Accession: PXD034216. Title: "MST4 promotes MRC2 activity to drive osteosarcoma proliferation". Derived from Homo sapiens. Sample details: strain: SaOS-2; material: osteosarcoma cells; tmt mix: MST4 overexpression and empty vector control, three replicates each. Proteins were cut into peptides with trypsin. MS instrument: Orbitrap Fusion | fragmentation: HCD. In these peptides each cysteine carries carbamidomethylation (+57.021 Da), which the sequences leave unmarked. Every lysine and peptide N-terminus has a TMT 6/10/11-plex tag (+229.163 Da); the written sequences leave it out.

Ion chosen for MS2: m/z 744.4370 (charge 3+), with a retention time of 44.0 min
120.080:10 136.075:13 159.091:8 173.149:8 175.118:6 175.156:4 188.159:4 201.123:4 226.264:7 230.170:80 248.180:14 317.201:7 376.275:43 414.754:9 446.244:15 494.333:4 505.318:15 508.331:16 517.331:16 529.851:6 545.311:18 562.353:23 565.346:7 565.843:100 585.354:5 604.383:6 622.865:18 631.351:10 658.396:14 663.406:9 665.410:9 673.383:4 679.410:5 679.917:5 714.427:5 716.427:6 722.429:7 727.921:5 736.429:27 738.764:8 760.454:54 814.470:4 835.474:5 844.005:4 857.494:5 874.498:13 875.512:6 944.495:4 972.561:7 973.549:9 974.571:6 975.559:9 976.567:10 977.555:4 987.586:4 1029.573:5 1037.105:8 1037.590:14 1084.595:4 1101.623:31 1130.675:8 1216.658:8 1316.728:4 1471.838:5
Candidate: SEVIKN[Deamidated]NLNPTWK
Est. probability: 99%
Elemental formula: C93[13C]12H170N21[15N]3O28; Calculated monoisotopic mass: 2230.2930 Da; Error: -1.7 ppm; Explained intensity: 66%; Backbone bonds with an ion: 12 of 12; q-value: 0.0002; Observed mass: 2230.289 Da; Residues the ladder does not order: none
Peak annotations: b(6)^2 = 565.843; whole tag = 230.170; y(4) = 760.454; y(1) = 376.275; y(7) = 1101.623; b(9)^2 = 736.429; y(2) = 562.353; b(7)^2 = 622.865; b(3) = 545.311; b(5)^2 = 508.331; b(2) = 446.244; b(4) = 658.396; y(5) = 874.498; y(3) = 663.406; y(8) = 1216.658; immonium W = 159.091; precursor-17^3 = 738.764; b(6) = 1130.675; b(1) = 317.201; b(8)^2 M+1 = 679.917; b(9)-17^2 = 727.921; b(8)^2 = 679.410; b(9) = 1471.838; b(11)^2 = 835.474; y(6) = 987.586; y(7)-17 = 1084.595; y(10)^2 = 844.005